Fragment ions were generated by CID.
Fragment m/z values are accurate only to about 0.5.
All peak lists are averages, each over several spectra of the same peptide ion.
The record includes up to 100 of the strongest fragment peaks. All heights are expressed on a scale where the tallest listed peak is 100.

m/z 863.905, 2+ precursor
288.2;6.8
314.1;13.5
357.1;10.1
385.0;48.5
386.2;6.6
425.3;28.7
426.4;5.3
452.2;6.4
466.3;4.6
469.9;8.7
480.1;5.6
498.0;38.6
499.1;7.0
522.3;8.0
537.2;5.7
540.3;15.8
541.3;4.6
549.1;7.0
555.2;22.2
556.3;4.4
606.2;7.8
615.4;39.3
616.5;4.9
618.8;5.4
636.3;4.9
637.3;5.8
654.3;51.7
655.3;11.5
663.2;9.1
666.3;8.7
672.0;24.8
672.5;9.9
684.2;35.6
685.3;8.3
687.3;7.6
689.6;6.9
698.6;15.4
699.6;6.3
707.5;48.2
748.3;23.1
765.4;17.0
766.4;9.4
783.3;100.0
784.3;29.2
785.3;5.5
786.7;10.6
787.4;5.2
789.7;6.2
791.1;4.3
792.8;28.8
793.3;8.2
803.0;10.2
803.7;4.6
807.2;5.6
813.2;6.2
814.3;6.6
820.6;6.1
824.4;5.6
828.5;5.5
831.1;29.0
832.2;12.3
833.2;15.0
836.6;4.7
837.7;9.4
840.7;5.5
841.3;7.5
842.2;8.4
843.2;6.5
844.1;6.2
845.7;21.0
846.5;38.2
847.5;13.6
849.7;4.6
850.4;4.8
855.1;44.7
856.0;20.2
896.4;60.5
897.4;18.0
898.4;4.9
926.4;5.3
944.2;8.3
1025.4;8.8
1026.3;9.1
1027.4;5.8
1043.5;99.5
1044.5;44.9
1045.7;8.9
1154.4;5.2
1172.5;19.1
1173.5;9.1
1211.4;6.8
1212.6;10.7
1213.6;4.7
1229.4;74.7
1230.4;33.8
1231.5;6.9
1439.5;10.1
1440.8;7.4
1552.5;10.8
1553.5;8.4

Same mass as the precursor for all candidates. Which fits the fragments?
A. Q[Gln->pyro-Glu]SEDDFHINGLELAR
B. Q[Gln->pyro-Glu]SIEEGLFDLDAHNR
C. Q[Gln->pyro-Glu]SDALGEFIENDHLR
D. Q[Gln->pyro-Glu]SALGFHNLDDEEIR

Candidate C. Totals of matched b and y ions: 2 for A, 4 for B, 22 for C and 5 for D.

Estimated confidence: 99%
Peaks accounted for:
288.2: y2
314.1: b3
357.1: a4
385.0: b4
425.3: y3
426.4: y3 M+1
480.1: b5-H2O
498.0: b5
499.1: b5 M+1
537.2: b6-H2O
540.3: y4
541.3: y4 M+1
555.2: b6
556.3: b6 M+1
615.4: y10++
636.3: y5-H2O
637.3: y5-NH3
654.3: y5
655.3: y5 M+1
666.3: b7-H2O
672.0: y11++
684.2: b7
685.3: b7 M+1
707.5: y12++
783.3: y6
784.3: y6 M+1
813.2: b8-H2O
814.3: b8-NH3
855.1: parent-H2O++
896.4: y7
897.4: y7 M+1
926.4: b9-H2O
1025.4: y8-H2O
1043.5: y8
1044.5: y8 M+1
1154.4: y9-H2O
1172.5: y9
1173.5: y9 M+1
1229.4: y10
1230.4: y10 M+1
1439.5: b13
1552.5: b14
1553.5: b14 M+1